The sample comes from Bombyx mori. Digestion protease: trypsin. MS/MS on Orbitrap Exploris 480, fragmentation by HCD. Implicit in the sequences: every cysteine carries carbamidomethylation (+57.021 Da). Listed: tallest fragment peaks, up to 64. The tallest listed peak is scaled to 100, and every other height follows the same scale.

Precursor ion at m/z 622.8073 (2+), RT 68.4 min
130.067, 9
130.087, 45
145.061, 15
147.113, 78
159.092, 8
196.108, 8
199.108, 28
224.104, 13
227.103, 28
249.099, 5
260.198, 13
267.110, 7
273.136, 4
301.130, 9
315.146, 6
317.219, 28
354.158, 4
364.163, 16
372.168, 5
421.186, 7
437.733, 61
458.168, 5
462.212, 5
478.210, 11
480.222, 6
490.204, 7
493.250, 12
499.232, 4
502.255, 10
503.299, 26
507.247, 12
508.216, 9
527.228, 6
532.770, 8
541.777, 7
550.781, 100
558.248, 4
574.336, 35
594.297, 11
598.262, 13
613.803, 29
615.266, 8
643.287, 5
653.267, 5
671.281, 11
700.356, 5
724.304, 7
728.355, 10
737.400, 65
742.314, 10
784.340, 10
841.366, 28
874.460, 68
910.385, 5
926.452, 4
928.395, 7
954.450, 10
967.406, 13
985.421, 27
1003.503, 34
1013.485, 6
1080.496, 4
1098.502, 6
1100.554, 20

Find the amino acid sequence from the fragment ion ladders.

For the precursor at m/z 622.8073 in charge state 2+, the neutral mass is 1243.600 Da.

y series, read from the C-terminus, starting from water plus a proton (19.018):
y1 147.113: +128.095 = K
y2 260.198: +113.085 = L/I
y3 317.219: +57.021 = G
y4 503.299: +186.080 = W
y5 574.336: +71.037 = A
y6 737.400: +163.064 = Y
y7 874.460: +137.060 = H
y8 1003.503: +129.043 = E
y9 1100.554: +97.051 = P
From the end of the y ladder to the whole peptide (MH+): 144.05 = perhaps G + S (order unknown)

With a proton (1.007) as the starting point, the b ladder from the N-terminus reads:
b2 145.061: +144.054 = perhaps G + S (order unknown)
b(n) 508.216: +363.155 = an unread stretch
b(n) 671.281: +163.065 = Y
b(n) 742.314: +71.033 = A
b(n) 928.395: +186.081 = W
b(n) 985.421: +57.026 = G
b(n) 1098.502: +113.081 = L/I
What is left from the last b ion to MH+ less water: 128.09 = K

From these steps alone: [gap 144.054]PEHYAWGLK. L stands for leucine or isoleucine, which have the same mass.

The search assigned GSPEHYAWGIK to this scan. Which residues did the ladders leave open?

The gap of 144.054 is GS, calculated 144.053.
The whole peptide comes to 1243.599 Da, against 1243.600 measured.

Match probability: 0.99
Fragment assignments: y9^2 550.781 | y1 147.113 | y7 874.460 | y6 737.400 | y7^2 437.733 | y1-NH3 130.087 | y5 574.336 | y8 1003.503 | precursor-H2O^2 613.803 | int PE 227.103 | y3 317.219 | int PE-CO 199.108 | b9 985.421 | y4 503.299 | y9 1100.554 | int PEH 364.163 | b2 145.061 | b9-H2O 967.406 | int PEHYA 598.262 | y2 260.198 | b3-H2O 224.104 | y8-H2O^2 493.250 | y10^2 594.297 | b6 671.281 | int YAWG 478.210 | b7 742.314 | y8^2 502.255 | int PEHYAW 784.340 | int HY 301.130 | b5 508.216 | Imm-W 159.092 | y9-H2O^2 541.777 | b7-H2O 724.304 | b5-H2O 490.204 | b8 928.395 | int EH 267.110 | int YAW 421.186 | int AWG 315.146 | a5 480.222 | b10 1098.502 | int PEHY 527.228 | int HYA 372.168 | a6 643.287 | b8-H2O 910.385 | int EH-H2O 249.099 | b6-H2O 653.267 | int HYAW 558.248 | b10-H2O 1080.496 | int HY-CO 273.136